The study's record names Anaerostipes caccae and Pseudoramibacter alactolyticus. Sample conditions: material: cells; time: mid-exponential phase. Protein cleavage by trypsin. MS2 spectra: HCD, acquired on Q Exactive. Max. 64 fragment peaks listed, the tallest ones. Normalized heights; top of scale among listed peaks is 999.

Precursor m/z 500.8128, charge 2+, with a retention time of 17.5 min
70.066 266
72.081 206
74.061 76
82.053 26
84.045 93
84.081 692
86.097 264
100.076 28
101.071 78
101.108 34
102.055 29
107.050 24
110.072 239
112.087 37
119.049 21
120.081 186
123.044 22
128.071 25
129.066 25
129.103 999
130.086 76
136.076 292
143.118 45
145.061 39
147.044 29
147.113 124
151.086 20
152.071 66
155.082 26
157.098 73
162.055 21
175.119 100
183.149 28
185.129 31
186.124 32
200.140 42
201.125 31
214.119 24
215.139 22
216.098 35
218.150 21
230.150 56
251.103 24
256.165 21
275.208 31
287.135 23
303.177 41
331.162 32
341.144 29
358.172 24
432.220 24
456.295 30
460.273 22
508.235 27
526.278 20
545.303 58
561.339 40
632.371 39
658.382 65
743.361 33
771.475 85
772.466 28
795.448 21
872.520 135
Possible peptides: {"KTILIEQR": "99%"}
Chemical formula: C44H81N13O13
Mass error: +3.4 ppm
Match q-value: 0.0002
From protein: HTH-type transcriptional regulator AdhR (adhR, B0MEE1)
Precursor neutral mass: 999.611 Da
Fragment matches: 74.061 imm T | 84.045 imm E-H2O | 84.081 imm K-NH3 | 86.097 imm L/I | 101.071 imm Q | 101.108 a1 | 102.055 imm E | 112.087 imm R-NH3 | 175.119 y1 | 230.150 b2 | 303.177 y2 | 432.220 y3 | 545.303 y4 | 658.382 y5 | 771.475 y6 | 872.520 y7